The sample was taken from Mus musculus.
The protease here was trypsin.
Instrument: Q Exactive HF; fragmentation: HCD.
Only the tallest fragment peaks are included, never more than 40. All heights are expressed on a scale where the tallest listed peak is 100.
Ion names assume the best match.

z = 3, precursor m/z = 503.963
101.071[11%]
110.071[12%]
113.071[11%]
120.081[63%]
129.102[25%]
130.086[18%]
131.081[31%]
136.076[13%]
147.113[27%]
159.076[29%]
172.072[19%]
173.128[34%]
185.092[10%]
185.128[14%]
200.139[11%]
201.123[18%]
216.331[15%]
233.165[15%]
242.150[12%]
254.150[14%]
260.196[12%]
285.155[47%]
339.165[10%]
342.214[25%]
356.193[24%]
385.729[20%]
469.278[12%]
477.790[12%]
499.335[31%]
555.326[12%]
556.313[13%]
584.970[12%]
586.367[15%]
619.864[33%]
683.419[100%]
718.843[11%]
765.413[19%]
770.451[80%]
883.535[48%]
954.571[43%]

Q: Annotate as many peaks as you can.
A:
y1-H2O 129.102
y1-NH3 130.086
a2 131.081
y1 147.113
b2 159.076
int. GN 172.072
int. SI-CO 173.128
int. SP 185.092
int. IA 185.128
int. SI 201.123
b3-H2O 254.150
int. IGN 285.155
y6++ 342.214
int. GNIA 356.193
y7++ 385.729
y9-NH3++ 469.278
y9++ 477.790
y4 499.335
b6 556.313
y5 586.367
y12++ 619.864
y6 683.419
y7 770.451
y8 883.535
y9 954.571

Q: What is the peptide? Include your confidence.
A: ASIGNIALSPSPVRK
Conf.: 0.99